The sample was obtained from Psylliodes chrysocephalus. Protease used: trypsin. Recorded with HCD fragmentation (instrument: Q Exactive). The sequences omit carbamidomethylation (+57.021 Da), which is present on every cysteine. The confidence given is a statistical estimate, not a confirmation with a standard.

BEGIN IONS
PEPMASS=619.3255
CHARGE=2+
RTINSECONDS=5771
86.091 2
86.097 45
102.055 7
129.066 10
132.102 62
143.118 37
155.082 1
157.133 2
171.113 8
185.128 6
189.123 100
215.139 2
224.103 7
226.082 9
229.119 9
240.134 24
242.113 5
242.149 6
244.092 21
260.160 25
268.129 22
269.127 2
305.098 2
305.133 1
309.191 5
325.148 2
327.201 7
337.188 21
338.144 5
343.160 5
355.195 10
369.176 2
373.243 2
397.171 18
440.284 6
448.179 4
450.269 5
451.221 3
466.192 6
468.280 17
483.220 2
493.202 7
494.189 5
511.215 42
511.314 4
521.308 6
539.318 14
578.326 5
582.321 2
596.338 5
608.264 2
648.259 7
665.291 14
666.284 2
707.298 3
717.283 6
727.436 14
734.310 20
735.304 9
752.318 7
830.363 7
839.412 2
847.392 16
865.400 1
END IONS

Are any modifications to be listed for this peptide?
Yes (cyclisation to pyroglutamate on the N-terminus).

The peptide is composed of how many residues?
Peptide length = 13 residues.

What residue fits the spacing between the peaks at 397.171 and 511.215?
Difference 114.044, in line with asparagine (N) (residue mass 114.043).

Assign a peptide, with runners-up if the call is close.
(-17.03)-QGVENPGSILAGL
How sure: 0.99

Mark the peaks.
86.097 [imm L/I], 102.055 [imm E], 129.066 [internal-AG], 132.102 [y1], 155.082 [internal-PG], 157.133 [internal-LA-CO], 171.113 [y2-H2O], 185.128 [internal-LA], 189.123 [y2], 224.103 [internal-PGS-H2O], 226.082 [internal-EN-H2O], 229.119 [internal-VE], 240.134 [a3], 242.113 [internal-PGS], 242.149 [y3-H2O], 244.092 [internal-EN], 260.160 [y3], 268.129 [b3], 269.127 [internal-NPG], 325.148 [internal-VEN-H2O], 343.160 [internal-VEN], 355.195 [internal-PGSI], 369.176 [a4], 373.243 [y4], 397.171 [b4], 468.280 [internal-PGSIL], 483.220 [a5], 493.202 [b5-H2O], 494.189 [b5-NH3], 511.215 [b5], 539.318 [internal-PGSILA], 608.264 [b6], 648.259 [b7-NH3], 665.291 [b7], 727.436 [y8], 734.310 [b8-H2O], 752.318 [b8], 847.392 [b9-H2O], 865.400 [b9]

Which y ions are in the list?
y1, y2, y3, y4 and y8.

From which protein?
Dihydrolipoyllysine-residue succinyltransferase component of 2-oxoglutarate dehydrogenase complex, mitochondrial (PSYICH_LOCUS15619, A0A9P0DBL7), residues 467 to 479.

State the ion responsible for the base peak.
Ion y2 is the peak at m/z 189.123: the last 2 residues (GL), charge 1+.